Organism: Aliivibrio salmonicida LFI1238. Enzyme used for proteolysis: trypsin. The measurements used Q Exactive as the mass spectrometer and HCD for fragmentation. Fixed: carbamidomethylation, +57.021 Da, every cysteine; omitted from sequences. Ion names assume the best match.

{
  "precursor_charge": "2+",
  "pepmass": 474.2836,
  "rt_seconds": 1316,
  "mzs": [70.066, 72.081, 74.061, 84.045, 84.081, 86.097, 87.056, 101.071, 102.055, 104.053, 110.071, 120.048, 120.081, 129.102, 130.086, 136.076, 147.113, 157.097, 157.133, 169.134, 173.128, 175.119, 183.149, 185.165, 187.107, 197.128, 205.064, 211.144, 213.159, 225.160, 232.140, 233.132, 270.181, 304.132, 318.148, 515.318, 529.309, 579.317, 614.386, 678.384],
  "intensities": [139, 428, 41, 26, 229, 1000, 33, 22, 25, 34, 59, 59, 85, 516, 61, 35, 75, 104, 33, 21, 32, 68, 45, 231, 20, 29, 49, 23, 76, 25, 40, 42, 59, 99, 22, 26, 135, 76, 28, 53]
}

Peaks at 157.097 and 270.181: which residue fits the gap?
The residue mass of leucine or isoleucine (L/I) is 113.084, which matches the gap of 113.084.

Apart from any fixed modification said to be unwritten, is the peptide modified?
Yes (oxidation on M6).

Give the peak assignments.
m/z 147.113: y_1
m/z 579.317: y_5
m/z 678.384: y_6
m/z 157.097: b_2
m/z 270.181: b_3
m/z 130.086: y_1-NH3
m/z 515.318: y_5-CH4SO
m/z 614.386: y_6-CH4SO
m/z 129.102: a_2
m/z 185.165: int. VI-CO
m/z 213.159: int. VI
m/z 318.148: int. VAM[Oxidation]
m/z 72.081: imm V
m/z 74.061: imm T
m/z 84.081: imm K-NH3
m/z 86.097: imm L/I
m/z 104.053: imm M

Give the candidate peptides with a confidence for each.
GVIVAM[Oxidation]TLK
Match confidence: secure, 99%

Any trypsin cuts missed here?
None were missed.

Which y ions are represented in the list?
y1, y5 and y6.

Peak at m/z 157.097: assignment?
That's b_2 at m/z 157.097, in other words the first 2 residues (GV), charge 1+.